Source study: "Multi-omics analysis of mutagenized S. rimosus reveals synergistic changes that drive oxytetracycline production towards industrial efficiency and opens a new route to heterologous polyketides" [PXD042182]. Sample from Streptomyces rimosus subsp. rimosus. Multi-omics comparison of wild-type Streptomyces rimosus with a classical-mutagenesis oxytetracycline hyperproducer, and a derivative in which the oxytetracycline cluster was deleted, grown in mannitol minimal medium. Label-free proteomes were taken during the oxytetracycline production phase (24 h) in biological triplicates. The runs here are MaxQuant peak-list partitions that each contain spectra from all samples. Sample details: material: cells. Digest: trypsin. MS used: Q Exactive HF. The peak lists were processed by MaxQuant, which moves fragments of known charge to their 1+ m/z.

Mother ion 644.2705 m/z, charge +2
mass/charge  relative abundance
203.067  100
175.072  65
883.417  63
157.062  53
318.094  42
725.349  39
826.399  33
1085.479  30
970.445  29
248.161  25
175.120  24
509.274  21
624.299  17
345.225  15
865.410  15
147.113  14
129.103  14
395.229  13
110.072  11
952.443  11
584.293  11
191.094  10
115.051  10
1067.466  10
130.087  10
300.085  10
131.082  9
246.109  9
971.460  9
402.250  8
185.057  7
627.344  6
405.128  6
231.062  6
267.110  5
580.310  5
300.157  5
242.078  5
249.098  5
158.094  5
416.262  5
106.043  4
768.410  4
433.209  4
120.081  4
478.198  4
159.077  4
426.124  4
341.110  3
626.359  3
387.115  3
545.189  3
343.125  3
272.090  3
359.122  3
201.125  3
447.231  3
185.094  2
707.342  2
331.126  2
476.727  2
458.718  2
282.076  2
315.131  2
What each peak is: y1 +K = 147.11; y2 +T = 248.16; y3 +F = 395.23; y4 +N = 509.27; y5 +D = 624.30; y6 +T = 725.35; y7 +T = 826.40; y8 +G = 883.42; y9 +S = 970.45; y10 +D = 1085.48; b2 +SD = 203.07; b3 +D = 318.09; b4 +S = 405.13; y1-H2O = 129.10; y1-NH3 = 130.09; y6-H2O = 707.34; y8-H2O = 865.41; y8-H2O²⁺ = 433.21; y9-H2O = 952.44; y9-H2O²⁺ = 476.73; y10-H2O = 1067.47; b2-H2O = 185.06; b3-H2O = 300.09; b4-H2O = 387.12; b6-H2O = 545.19; a2 = 175.07; internal GT-CO = 131.08; internal GT = 159.08; internal DD = 231.06; internal SGT = 246.11; internal TDN = 331.13; internal TDNF = 478.20; imm(F) = 120.08
Proposed sequence: SDDSGTTDNFTK, 99%
Theoretical neutral mass: 1286.5263 Da | Matched intensity: 73% | Backbone bonds with an ion: 10 of 11 | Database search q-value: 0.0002 | Protein match: Phosphate-binding protein (pstS1, A0ABY3Z5U7) | Position in protein: 195-206 | Neutral mass: 1286.526 Da | Residues the ladder does not order: S1-D2